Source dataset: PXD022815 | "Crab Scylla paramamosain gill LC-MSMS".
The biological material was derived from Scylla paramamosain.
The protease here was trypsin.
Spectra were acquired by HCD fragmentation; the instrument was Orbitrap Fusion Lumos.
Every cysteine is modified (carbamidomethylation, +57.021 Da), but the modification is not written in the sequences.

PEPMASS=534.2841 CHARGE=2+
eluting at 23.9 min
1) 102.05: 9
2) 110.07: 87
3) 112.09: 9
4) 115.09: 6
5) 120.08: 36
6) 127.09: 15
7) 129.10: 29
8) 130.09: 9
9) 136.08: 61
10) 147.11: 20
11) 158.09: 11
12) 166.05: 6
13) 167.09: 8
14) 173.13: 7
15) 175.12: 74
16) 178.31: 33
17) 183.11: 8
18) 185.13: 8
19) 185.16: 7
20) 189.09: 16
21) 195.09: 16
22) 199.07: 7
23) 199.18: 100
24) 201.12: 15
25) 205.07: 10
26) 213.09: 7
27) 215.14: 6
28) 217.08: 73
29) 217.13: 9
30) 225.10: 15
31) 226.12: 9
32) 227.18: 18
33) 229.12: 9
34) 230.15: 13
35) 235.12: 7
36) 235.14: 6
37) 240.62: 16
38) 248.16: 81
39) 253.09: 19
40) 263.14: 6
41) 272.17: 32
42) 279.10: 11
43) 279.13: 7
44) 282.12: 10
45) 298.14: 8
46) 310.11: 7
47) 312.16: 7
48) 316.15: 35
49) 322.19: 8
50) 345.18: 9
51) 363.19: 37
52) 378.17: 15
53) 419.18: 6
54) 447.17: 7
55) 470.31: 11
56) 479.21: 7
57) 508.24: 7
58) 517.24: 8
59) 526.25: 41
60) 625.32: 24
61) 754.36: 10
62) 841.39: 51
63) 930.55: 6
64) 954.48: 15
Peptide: LLSEVYDTK
Conf.: near certain, 99%
Mods: none
Elemental formula: C48H78N10O17
Precursor error: -0.9 ppm
Bond coverage: 8 of 8
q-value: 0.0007
Protein: Transferrin-like domain-containing protein (O3P69_000894, A0AAW0UVA1)
Taxon: Scylla paramamosain
Observed mass: 1066.554 Da
Residues whose order the peaks leave open: none
Fragment matches:
imm E	102.05
y1-H2O+	129.10
y1-NH3+	130.09
imm Y	136.08
y1+	147.11
a2+	199.18
b2+	227.18
y2-H2O+	230.15
y2+	248.16
int. SEV-H2O	298.14
int. SEV	316.15
y3-H2O+	345.18
y3+	363.19
int. VYD	378.17
int. SEVY	479.21
y4-H2O+	508.24
y4+	526.25
y5+	625.32
y6+	754.36
y7+	841.39
y8+	954.48